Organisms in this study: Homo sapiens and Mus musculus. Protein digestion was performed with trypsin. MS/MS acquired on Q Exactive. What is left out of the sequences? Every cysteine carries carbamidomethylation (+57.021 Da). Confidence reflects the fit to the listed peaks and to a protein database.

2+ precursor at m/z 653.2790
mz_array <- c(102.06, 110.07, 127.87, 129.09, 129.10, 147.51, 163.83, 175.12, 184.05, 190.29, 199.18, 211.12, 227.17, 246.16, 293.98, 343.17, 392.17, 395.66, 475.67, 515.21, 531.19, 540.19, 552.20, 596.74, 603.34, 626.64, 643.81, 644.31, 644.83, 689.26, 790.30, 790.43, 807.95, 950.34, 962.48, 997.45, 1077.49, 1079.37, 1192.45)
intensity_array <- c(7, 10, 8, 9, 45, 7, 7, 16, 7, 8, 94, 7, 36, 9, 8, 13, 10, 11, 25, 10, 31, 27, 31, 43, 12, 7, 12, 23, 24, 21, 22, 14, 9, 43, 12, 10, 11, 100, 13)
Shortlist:
* IIECTHCGCR | 99%
Chemical formula: C50H84N18O17S3; Theoretical neutral mass: 1304.5424 Da; Precursor mass error: +0.8 ppm; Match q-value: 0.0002; Measured neutral mass: 1304.543 Da; Order taken from the database: G8-C9
Fragment ions:
175.12 y(1)
392.17 y(3)
552.20 y(4)
689.26 y(5)
790.30 y(6)
395.66 y(6)^2+
950.34 y(7)
475.67 y(7)^2+
1079.37 y(8)
540.19 y(8)^2+
1192.45 y(9)
596.74 y(9)^2+
227.17 b(2)
531.19 y(8)-H2O^2+
199.18 a(2)
102.06 immonium E
110.07 immonium H